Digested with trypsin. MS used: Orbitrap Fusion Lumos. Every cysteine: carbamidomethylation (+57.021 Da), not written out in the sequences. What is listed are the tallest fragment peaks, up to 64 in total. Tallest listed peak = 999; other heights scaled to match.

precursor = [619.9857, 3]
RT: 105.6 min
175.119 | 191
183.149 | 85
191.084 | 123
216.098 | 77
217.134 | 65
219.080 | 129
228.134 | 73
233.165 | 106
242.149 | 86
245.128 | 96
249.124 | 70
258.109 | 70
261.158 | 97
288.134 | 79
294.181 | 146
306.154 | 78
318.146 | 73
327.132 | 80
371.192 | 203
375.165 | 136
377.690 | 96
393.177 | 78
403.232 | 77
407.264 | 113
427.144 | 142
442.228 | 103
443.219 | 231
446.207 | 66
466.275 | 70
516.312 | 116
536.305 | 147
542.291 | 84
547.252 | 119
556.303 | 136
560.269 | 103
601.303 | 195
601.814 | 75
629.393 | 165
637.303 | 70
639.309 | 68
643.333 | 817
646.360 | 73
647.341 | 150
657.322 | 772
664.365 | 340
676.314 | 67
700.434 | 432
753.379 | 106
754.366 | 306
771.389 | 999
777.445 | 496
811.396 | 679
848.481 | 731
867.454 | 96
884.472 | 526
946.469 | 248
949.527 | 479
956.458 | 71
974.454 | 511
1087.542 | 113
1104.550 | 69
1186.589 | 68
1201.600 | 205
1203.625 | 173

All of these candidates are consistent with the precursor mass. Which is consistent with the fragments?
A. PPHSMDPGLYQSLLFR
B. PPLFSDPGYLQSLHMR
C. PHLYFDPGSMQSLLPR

Option B.

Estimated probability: 0.90
Peak annotations: {"175.12": "y1", "216.10": "internal QS", "233.17": "internal LF-CO", "242.15": "internal LQ", "261.16": "internal LF", "306.15": "y2", "318.15": "internal PGY", "377.69": "y6-NH3^2", "443.22": "y3", "542.29": "b5", "556.30": "y4", "560.27": "internal PLFSD", "601.30": "y10^2", "639.31": "b6-H2O", "643.33": "y5", "657.32": "b6", "753.38": "y6-H2O", "754.37": "b7", "771.39": "y6", "811.40": "b8", "867.45": "y7-NH3", "884.47": "y7", "956.46": "b9-H2O", "974.45": "b9", "1087.54": "b10", "1104.55": "y9", "1201.60": "y10"}